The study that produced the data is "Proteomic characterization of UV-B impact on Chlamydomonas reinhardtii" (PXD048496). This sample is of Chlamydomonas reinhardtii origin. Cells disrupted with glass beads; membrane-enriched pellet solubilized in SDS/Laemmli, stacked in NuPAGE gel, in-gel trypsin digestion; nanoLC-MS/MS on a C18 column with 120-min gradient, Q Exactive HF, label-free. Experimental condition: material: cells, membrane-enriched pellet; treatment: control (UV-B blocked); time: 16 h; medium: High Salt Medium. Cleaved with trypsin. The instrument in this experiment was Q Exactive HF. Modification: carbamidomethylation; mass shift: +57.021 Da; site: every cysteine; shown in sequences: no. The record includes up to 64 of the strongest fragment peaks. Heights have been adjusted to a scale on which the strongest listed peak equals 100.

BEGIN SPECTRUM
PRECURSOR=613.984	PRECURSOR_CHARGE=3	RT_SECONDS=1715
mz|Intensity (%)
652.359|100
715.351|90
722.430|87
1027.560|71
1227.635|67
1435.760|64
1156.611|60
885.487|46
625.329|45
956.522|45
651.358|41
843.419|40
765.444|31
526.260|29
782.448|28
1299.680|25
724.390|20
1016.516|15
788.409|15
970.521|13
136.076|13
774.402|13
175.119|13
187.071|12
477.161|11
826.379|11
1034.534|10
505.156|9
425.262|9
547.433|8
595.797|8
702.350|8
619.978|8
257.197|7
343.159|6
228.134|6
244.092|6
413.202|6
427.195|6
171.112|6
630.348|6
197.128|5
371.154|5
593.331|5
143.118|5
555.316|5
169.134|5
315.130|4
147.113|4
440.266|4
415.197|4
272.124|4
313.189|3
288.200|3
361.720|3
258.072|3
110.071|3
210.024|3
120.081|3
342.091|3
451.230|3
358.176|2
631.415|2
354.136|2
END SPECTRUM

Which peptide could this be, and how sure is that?
1. VAGADGAAAEAAYPHSLLR	99%

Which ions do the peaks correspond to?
[(110.07, "imm H"), (136.08, "imm Y"), (143.12, "a2"), (171.11, "b2"), (175.12, "y1"), (228.13, "b3"), (244.09, "int GAD"), (272.12, "int AAE"), (288.20, "y2"), (313.19, "y5 2+"), (315.13, "int AGAD"), (343.16, "int AAAE"), (361.72, "y6 2+"), (722.43, "y6"), (885.49, "y7"), (956.52, "y8"), (1027.56, "y9"), (1156.61, "y10"), (1227.64, "y11")]

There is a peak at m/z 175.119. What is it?
Identity of m/z 175.119: y1 - the last residue (R), charge 1+.